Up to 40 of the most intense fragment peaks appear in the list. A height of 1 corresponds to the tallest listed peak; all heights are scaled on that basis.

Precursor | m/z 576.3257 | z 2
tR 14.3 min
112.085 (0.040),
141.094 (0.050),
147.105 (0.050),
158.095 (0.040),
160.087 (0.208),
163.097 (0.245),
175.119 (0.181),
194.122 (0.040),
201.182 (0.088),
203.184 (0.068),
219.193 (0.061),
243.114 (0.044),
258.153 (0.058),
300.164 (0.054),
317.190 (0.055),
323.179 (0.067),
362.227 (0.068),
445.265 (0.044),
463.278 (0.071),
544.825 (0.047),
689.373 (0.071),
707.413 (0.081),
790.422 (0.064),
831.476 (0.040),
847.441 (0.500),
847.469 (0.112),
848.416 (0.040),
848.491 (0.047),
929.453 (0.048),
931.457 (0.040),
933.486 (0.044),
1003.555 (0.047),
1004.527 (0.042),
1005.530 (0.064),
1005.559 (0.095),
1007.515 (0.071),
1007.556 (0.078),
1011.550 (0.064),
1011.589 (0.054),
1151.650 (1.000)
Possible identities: {"[iTRAQ8plex]-GTLMQAAR": "firm, 99%"}
PTMs: an iTRAQ 8-plex tag on the N-terminus; Calculated mass: 1150.6435 Da; Error: -5.8 ppm; Bond coverage: 5 of 7; Observed mass: 1150.637 Da; Order not shown by the fragments: L3-M4
Marked peaks:
precursor	1151.650
y1	175.119
b4	707.413
b2	463.278
y6	689.373
b1	362.227
y7	790.422
y3	317.190
y3-NH3	300.164
b2-H2O	445.265
y1-NH3	158.095

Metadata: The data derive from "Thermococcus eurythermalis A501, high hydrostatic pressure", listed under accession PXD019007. The sample material stems from Thermococcus eurythermalis. Cells lysed in urea/thiourea/CHAPS, reduced, alkylated, acetone precipitated, trypsin digested, 8-plex iTRAQ labelled, pooled, SCX fractionated into 20 fractions; nano-LC C18 35 min gradient, TripleTOF 5600 IDA. The sample: strain: A501; material: cells; medium: Thermococcales rich medium; genome: CP008887-CP008888. The proteins had been digested by trypsin. Instrument = TripleTOF 5600.